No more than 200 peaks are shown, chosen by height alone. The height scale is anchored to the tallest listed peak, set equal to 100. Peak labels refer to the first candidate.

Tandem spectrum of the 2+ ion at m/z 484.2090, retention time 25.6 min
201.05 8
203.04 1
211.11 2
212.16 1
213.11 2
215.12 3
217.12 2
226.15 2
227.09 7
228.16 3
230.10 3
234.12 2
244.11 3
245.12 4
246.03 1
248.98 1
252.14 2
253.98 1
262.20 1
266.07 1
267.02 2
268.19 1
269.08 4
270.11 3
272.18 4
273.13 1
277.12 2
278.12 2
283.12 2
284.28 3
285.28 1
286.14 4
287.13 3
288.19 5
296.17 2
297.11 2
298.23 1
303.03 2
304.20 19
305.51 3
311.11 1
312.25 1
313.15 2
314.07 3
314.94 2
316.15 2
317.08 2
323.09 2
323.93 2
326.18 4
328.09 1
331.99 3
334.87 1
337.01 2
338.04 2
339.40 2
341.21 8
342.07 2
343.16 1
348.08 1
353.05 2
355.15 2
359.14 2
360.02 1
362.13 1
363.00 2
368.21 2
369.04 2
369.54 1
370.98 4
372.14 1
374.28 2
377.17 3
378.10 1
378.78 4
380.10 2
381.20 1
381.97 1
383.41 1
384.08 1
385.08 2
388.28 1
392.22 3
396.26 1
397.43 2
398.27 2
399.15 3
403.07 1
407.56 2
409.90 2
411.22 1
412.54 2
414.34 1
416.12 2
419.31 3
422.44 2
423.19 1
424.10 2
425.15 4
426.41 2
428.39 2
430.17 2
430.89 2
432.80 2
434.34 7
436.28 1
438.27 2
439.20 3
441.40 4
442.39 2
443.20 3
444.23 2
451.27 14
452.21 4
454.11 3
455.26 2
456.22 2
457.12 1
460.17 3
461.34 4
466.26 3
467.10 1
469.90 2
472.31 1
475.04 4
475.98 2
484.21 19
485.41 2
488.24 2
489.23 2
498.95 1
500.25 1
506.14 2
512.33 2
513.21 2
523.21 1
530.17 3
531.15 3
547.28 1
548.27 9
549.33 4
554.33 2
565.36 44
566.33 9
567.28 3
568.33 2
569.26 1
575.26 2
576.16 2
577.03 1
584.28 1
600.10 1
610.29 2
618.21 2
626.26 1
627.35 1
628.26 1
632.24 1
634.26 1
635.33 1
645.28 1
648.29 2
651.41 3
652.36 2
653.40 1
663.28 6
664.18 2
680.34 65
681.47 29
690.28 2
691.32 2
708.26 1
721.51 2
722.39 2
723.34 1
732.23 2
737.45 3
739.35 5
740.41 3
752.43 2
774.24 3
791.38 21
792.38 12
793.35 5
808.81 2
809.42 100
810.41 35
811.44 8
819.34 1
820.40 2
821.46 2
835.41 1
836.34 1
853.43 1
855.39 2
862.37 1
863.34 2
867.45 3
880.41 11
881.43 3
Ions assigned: 304.20 = y2; 451.27 = y3; 565.36 = y4; 680.34 = y5; 809.42 = y6; 880.41 = y7; 288.19 = b3; 286.14 = y2-H2O; 548.27 = y4-NH3; 663.28 = y5-NH3; 791.38 = y6-H2O; 452.21 = y3 isotope; 549.33 = y4-NH3 isotope; 566.33 = y4 isotope; 681.47 = y5 isotope; 810.41 = y6 isotope; 881.43 = y7 isotope
Call: SAEDNFER
Chance of being right: 0.99
Other candidates: none
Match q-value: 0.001
Measured neutral mass: 966.403 Da
Termini: one end was not made by the enzyme

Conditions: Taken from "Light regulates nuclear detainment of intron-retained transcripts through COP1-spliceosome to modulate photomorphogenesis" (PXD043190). Species of origin: Arabidopsis thaliana. The sample: genotype: DCS6 overexpression (YFP tag); treatment: immunoprecipitation bait DCS6 (YFP tag). The protease here was trypsin. Instrument used: Orbitrap Fusion. Fragmentation used: HCD. The fragment scans are low resolution (about ±0.5 m/z).